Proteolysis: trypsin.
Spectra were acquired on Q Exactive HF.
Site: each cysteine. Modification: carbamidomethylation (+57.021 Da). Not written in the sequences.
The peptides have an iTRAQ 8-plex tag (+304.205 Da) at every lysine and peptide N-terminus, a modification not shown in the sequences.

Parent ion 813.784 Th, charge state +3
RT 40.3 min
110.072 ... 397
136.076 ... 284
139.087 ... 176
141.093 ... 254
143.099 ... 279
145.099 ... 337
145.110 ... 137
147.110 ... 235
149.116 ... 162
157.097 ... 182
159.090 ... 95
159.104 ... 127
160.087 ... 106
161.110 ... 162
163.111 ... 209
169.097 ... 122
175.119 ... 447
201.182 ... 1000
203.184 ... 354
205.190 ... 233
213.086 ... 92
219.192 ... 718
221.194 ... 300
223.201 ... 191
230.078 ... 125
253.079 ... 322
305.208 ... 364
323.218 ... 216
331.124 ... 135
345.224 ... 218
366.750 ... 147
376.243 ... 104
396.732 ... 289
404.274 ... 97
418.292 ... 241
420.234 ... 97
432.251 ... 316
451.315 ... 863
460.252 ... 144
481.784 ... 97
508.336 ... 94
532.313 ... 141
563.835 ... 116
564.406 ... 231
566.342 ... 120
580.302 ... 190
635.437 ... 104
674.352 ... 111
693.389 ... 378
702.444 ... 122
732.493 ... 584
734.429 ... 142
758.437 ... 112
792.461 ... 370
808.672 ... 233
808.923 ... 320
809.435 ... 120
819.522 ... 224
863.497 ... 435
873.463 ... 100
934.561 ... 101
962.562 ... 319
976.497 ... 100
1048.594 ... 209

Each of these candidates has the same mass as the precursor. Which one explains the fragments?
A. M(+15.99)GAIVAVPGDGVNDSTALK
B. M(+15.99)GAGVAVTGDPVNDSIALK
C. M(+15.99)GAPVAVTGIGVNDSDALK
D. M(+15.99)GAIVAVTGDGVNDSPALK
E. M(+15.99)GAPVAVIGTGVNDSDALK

(D)
Compare the matched b and y ions: 8 for A, 4 for B, 4 for C, 13 for D and 4 for E.

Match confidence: very strong
Peaks accounted for: [(230.078, "int GDG"), (331.124, "int TGDG"), (366.750, "y4^2+"), (451.315, "y1"), (564.406, "y2"), (580.302, "b3"), (635.437, "y3"), (693.389, "b4"), (732.493, "y4"), (792.461, "b5"), (819.522, "y5"), (863.497, "b6"), (934.561, "y6"), (962.562, "b7"), (1048.594, "y7")]